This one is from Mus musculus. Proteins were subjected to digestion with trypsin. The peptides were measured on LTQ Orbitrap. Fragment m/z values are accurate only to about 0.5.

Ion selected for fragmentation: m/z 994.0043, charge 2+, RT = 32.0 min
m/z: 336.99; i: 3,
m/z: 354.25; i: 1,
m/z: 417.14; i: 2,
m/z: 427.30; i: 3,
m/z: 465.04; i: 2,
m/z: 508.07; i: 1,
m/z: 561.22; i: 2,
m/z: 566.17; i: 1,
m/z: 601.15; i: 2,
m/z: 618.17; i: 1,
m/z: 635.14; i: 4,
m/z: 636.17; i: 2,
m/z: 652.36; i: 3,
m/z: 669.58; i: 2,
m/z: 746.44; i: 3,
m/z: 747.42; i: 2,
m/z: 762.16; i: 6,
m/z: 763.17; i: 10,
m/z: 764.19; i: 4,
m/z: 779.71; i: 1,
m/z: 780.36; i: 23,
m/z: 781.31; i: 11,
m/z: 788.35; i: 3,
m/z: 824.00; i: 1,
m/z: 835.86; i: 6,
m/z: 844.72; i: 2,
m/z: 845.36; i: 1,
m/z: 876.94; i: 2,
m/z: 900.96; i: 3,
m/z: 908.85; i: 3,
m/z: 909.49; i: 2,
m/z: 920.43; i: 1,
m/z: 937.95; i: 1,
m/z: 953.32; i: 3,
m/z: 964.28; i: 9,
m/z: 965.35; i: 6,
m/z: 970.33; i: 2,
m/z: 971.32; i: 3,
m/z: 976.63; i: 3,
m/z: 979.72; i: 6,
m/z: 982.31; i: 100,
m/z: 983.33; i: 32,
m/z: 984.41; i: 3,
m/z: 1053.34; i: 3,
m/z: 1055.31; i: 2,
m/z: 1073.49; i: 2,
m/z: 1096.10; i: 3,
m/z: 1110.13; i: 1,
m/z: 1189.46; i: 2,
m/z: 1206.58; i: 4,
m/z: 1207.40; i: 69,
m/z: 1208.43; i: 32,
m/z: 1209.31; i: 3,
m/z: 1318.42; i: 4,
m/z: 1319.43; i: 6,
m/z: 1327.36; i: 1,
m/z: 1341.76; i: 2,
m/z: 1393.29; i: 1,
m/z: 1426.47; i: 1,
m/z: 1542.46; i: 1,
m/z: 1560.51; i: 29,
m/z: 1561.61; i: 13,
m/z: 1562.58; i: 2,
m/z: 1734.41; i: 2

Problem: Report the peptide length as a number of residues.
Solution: Peptide length = 18 residues.

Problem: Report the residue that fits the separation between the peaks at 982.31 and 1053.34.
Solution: That is a gap of 71.03, so it matches alanine (A) (residue mass 71.04).

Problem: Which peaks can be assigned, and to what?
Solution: 417.14 -> y3 | 427.30 -> b4 | 635.14 -> b6-NH3 | 636.17 -> b6-NH3 13C | 652.36 -> b6 | 762.16 -> b7-H2O | 763.17 -> b7-NH3 | 764.19 -> b7-NH3 13C | 780.36 -> b7 | 781.31 -> b7 13C | 788.35 -> y6 | 835.86 -> y15-H2O^2 | 844.72 -> y15^2 | 908.85 -> y16^2 | 964.28 -> y8-H2O | 982.31 -> y8 | 983.33 -> y8 13C | 1053.34 -> y9 | 1207.40 -> y11 | 1208.43 -> y11 13C | 1318.42 -> y12-NH3 | 1560.51 -> y14 | 1561.61 -> y14 13C

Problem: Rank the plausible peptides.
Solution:
  IGQQPQQPGAPPQQDYTK(+6.02) | 0.99

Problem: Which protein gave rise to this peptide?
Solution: Far upstream element-binding protein 2 (Khsrp, Q3U0V1), residues 630 to 647.